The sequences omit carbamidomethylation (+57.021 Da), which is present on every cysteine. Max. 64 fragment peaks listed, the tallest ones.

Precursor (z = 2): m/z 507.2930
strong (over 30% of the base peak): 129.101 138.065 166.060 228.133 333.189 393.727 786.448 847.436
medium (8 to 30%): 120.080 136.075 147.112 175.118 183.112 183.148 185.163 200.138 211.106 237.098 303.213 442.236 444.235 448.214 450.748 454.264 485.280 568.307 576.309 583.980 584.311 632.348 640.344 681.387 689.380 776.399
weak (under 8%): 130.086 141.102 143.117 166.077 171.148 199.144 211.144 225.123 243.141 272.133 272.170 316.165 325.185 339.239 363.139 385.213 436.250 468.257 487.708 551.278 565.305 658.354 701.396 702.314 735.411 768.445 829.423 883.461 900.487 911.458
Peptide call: INPIKDWK
Reliability: 0.99
Alternatives: none found
Theoretical neutral mass: 1012.5706 Da
Mass error: +0.9 ppm
Cleavages seen: 7 of 7
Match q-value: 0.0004
Taxon: Caenorhabditis elegans
Observed mass: 1012.571 Da
Stretches of unproven order: none
Interpreted peaks:
- 129.101: y1-H2O
- 130.086: y1-NH3
- 147.112: y1
- 200.138: a2
- 211.106: b2-NH3
- 228.133: b2
- 316.165: y2-NH3
- 325.185: b3
- 333.189: y2
- 339.239: int. PIK
- 385.213: y6-NH3(2+)
- 393.727: y6(2+)
- 442.236: y7-NH3(2+)
- 448.214: y3
- 450.748: y7(2+)
- 454.264: int. PIKD
- 576.309: y4
- 640.344: int. PIKDW
- 681.387: b6
- 768.445: y6-H2O
- 786.448: y6
- 883.461: y7-NH3
- 900.487: y7

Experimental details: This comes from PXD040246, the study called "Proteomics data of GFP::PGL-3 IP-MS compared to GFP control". In terms of species, the sample is from Caenorhabditis elegans. Sample details: material: embryos; treatment: heat stress (26 °C); extract: GFP-Trap immunoprecipitation. Peptides were generated by digestion with trypsin. MS instrument: Orbitrap Exploris 480 | fragmentation: HCD.